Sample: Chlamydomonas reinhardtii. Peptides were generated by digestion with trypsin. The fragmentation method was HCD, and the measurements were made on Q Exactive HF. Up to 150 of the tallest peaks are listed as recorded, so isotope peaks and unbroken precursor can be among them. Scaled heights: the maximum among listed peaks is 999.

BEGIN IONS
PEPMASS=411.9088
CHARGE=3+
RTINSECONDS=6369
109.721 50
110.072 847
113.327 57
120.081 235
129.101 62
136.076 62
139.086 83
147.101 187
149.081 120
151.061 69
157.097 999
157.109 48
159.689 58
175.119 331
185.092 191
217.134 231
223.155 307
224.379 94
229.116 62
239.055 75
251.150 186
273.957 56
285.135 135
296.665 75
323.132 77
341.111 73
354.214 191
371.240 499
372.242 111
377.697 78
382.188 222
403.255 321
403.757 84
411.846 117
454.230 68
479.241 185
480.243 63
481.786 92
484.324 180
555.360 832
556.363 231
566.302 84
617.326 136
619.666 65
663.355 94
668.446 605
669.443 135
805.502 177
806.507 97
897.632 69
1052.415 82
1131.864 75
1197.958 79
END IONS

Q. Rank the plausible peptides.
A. SPPFHIAIPVR
Confidence in the match: 0.99

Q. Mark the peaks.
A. 175.119 (y1); 371.240 (y3); 484.324 (y4); 555.360 (y5); 668.446 (y6); 805.502 (y7); 403.255 (y7^2+); 185.092 (b2); 157.109 (y1-H2O); 354.214 (y3-NH3); 157.097 (a2); 223.155 (int. HI-CO); 251.150 (int. HI); 285.135 (int. FH); 382.188 (int. PFH); 479.241 (int. PPFH); 110.072 (imm. H); 120.081 (imm. F); 372.242 (y3 isotope); 403.757 (y7^2+ isotope); 480.243 (int. PPFH isotope); 556.363 (y5 isotope); 806.507 (y7 isotope)

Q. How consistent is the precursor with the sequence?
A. A theoretical m/z of 411.9083 puts the error at +1.3 ppm.